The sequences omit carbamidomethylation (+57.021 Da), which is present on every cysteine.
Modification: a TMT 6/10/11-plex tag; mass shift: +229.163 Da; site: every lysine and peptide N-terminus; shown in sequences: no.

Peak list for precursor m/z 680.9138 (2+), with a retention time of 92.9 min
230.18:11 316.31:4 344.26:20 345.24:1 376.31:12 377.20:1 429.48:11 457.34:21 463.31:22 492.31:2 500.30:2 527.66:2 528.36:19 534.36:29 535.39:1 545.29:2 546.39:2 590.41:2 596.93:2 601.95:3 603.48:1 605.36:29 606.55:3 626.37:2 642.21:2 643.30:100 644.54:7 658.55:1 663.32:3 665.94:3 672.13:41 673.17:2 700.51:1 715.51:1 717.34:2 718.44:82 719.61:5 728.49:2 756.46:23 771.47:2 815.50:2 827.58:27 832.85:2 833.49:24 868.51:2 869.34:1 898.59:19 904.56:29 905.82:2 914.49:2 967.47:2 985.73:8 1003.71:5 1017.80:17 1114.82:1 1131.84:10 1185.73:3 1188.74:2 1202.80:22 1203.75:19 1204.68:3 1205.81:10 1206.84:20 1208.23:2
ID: NLADLAASK
Reliability: almost certain, 99%
Not ruled out: nothing close
PTMs: only the fixed ones
Monoisotopic mass: 1359.8128 Da
Precursor mass error: +0.2 ppm
Explained intensity: 77%
Backbone bonds with an ion: 8 of 8
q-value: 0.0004
Species: Paratrimastix pyriformis
Measured neutral mass: 1359.813 Da
Order taken from the database: none
Annotation: 316.31 a1; 344.26 b1; 376.31 y1; 377.20 y1 iso1; 429.48 a2; 457.34 b2; 463.31 y2; 528.36 b3; 534.36 y3; 535.39 y3 iso1; 605.36 y4; 606.55 y4 iso1; 626.37 b4-NH3; 643.30 b4; 672.13 precursor-H2O++; 718.44 y5; 719.61 y5 iso1; 728.49 a5; 756.46 b5; 827.58 b6; 833.49 y6; 898.59 b7; 904.56 y7; 985.73 b8; 1017.80 y8

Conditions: The sample was sourced from Paratrimastix pyriformis. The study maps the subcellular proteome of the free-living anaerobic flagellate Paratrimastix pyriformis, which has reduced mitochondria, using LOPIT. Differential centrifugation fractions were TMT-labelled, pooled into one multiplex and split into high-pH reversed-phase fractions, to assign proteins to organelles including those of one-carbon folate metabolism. The sample: material: cells; tmt channels: differential centrifugation subcellular fractions (LOPIT). Proteolysis was carried out with trypsin. Acquired on Orbitrap Fusion with CID. Fragment tolerance: 0.5 m/z.